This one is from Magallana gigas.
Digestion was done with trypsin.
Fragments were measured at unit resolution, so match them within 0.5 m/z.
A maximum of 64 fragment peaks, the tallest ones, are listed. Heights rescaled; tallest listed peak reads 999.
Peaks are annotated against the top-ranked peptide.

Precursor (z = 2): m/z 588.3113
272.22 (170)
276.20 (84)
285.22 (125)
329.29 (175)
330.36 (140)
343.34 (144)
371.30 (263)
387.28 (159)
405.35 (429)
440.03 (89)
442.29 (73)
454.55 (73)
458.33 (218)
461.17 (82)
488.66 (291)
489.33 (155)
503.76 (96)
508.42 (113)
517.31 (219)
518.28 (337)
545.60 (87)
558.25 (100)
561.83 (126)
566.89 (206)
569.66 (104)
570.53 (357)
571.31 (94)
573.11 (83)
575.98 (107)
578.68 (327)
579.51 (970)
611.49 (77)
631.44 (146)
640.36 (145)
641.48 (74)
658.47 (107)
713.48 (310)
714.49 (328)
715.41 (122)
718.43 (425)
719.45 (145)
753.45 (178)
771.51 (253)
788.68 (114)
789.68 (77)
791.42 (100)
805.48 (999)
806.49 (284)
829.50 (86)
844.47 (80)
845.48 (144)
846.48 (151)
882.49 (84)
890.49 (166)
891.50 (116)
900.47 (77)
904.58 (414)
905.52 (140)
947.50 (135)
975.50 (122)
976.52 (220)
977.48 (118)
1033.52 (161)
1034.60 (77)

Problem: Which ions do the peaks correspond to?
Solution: 272.22 is b3, 276.20 is y2, 343.34 is a4, 371.30 is b4, 387.28 is y3-H2O, 405.35 is y3, 458.33 is b5, 517.31 is y9++ or a6, 518.28 is y4, 579.51 is prec-H2O++, 631.44 is y5, 640.36 is b7-H2O, 641.48 is b7-H2O iso1, 658.47 is b7, 718.43 is y6, 719.45 is y6 iso1, 753.45 is b8-H2O, 771.51 is b8, 805.48 is y7, 806.49 is y7 iso1, 882.49 is b9-H2O, 900.47 is b9, 904.58 is y8, 905.52 is y8 iso1, 1033.52 is y9, 1034.60 is y9 iso1

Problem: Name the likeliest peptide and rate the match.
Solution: AAEVSSILEEK (confidence 99%)

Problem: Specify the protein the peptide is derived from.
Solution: ATP synthase subunit alpha (CGI_10024501, K1R6Z7), residues 48 to 58 (not unique: other genes encoding it, 1).

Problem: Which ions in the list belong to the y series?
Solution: y2, y3, y4, y5, y6, y7, y8 and y9.